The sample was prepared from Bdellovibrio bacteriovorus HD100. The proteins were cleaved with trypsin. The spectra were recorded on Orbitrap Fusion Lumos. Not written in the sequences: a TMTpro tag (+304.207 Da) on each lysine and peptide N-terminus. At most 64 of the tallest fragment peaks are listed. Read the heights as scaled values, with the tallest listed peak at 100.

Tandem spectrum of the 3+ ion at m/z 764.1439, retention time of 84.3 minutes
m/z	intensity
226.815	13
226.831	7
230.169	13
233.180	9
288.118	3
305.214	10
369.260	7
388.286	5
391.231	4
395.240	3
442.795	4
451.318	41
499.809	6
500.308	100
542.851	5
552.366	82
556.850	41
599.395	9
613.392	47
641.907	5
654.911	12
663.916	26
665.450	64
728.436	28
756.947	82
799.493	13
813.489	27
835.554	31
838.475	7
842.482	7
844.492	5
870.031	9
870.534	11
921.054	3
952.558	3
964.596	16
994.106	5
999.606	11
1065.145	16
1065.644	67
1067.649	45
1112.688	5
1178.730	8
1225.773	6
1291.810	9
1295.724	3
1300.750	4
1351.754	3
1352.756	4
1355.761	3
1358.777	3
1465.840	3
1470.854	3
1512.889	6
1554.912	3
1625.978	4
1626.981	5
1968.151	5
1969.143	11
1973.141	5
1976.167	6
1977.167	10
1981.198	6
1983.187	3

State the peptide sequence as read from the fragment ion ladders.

With a charge of 3+, the precursor at m/z 764.1439 amounts to 2289.410 Da as a neutral molecule.

Starting from water plus a proton (19.018), the y series reads from the C-terminus:
y1 451.318: +432.300 = K(+304.21)
y2 552.366: +101.048 = T
y3 665.450: +113.084 = L/I
y5 835.554: +170.104 = possibly A + V, or G + L/I (order not shown)
y6 964.596: +129.042 = E
y7 1065.644: +101.048 = T
y8 1178.730: +113.086 = L/I
y9 1291.810: +113.080 = L/I
End of the y ladder to MH+: 998.61 = a stretch that the mass alone does not identify

We read the b series from the N-terminus, starting from a proton (1.007):
b ion 999.606: +998.599 = a stretch that the mass alone does not identify
b ion 1112.688: +113.082 = L/I
b ion 1225.773: +113.085 = L/I
b ion 1512.889: +287.116 = possibly T + W (order not shown)
b ion 1625.978: +113.089 = L/I
Between the last b ion and the whole peptide (MH+ - H2O): 646.43 = a stretch that the mass alone does not identify

Joining the ladders at b 1512.889 and y 835.554: 57.02 = G

Combined: (998.599 Da)LLTEGLLTK. These steps give only the mass of each gap. Each L may be isoleucine.

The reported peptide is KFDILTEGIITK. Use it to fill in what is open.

(tmtpro)-K(tmtpro)FD weighs 998.605, for the gap of 998.599.
The whole peptide comes to 2289.413 Da, against 2289.410 measured.

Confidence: 99%
Matched peaks:
- TEG internal, 288.118
- tag ion, 305.214
- b1^2+, 369.260
- b2^2+, 442.795
- y1, 451.318
- b3^2+, 500.308
- y2, 552.366
- b4^2+, 556.850
- b5^2+, 613.392
- b6-18^2+, 654.911
- b6^2+, 663.916
- y3, 665.450
- b7^2+, 728.436
- b8^2+, 756.947
- b9^2+, 813.489
- y5, 835.554
- b10^2+, 870.031
- b10^2+ M+1, 870.534
- y6, 964.596
- b3, 999.606
- y7, 1065.644
- b4, 1112.688
- y8, 1178.730
- b5, 1225.773
- y9, 1291.810
- b8, 1512.889
- b9, 1625.978
- b9 M+1, 1626.981